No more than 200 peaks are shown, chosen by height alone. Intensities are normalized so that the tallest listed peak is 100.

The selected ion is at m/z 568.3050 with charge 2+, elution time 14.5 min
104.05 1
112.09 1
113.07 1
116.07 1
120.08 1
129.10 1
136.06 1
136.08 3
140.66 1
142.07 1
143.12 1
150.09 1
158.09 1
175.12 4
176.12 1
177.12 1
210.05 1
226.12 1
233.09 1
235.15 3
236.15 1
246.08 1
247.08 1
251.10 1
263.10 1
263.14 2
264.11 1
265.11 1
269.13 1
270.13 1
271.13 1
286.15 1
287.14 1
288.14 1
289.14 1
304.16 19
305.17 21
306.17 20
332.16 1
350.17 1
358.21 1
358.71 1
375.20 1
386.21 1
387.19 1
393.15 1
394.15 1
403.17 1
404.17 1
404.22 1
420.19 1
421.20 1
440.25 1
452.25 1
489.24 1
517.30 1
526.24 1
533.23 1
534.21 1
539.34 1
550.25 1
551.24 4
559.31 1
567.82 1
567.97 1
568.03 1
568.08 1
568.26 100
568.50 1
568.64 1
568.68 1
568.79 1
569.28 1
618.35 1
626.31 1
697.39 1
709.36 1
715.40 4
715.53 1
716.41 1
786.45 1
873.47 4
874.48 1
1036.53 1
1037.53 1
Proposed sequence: VYSAPTIQEK, probability 0.99
Modified residues: none
Molecular formula: C51H82N12O17
Theoretical neutral mass: 1134.5921 Da
Precursor mass error: +3.0 ppm
Explained intensity: 12%
Backbone bonds with an ion: 7 of 9
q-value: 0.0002
Protein: Protein translocase subunit SecD (secD, A0A4P6HNP5)
Protein positions: 310-319
Measured neutral mass: 1134.595 Da
Order not fixed by the main ion series: Q8-K10
Peaks accounted for: y3 at 404.22 | y4 at 517.30 | y5 at 618.35 | y6 at 715.40 | y6++ at 358.21 | y7 at 786.45 | y8 at 873.47 | y9 at 1036.53 | b2 at 263.14 | b3 at 350.17 | y1-H2O at 129.10 | y3-H2O at 386.21 | y3-NH3 at 387.19 | y6-H2O at 697.39 | b3-H2O at 332.16 | a2 at 235.15 | precursor-H2O++ at 559.31 | int. PTIQ at 440.25 | immonium Y at 136.08 | a2 iso1 at 236.15 | y6++ iso1 at 358.71 | y6 iso1 at 716.41 | y8 iso1 at 874.48 | y9 iso1 at 1037.53

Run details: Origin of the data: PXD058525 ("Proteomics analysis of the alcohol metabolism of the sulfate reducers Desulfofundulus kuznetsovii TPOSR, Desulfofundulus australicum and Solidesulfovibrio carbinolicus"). Conditions of this sample: material: cells; genotype: wild type; treatment: electron donor: ethanol; dose: 20 mM; medium: sulfate basal medium with cobalt and vitamin B12; time: mid-exponential phase. The peptides result from digestion with trypsin. MS instrument: Orbitrap Exploris 480 | fragmentation: HCD.